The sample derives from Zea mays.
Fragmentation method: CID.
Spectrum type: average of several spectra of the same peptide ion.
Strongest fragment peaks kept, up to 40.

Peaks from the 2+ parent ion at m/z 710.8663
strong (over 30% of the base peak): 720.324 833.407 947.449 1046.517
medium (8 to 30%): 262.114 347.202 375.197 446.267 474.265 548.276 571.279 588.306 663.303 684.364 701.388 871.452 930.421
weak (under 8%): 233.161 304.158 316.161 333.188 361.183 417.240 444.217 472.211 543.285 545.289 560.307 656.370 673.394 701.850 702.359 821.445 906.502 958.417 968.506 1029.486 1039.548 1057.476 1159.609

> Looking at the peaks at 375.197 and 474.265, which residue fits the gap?
That is a gap of 99.068, so it matches valine (V) (residue mass 99.068).

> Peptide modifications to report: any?
No.

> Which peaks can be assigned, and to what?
[(720.32, "y6"), (947.45, "y8"), (1046.52, "y9"), (833.41, "y7"), (375.20, "b4"), (262.11, "b3"), (347.20, "a4"), (571.28, "b6-NH3"), (548.28, "y4"), (663.30, "y5"), (701.39, "b7"), (930.42, "y8-NH3"), (684.36, "b7-NH3"), (474.27, "b5"), (588.31, "b6"), (446.27, "a5"), (673.39, "a7"), (417.24, "y3"), (304.16, "y2"), (1029.49, "y9-NH3"), (702.36, "precursor-H2O^2+ isotope"), (701.85, "precursor-H2O^2+"), (560.31, "a6")]

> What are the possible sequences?
GGFIVNLGDMLER, 0.99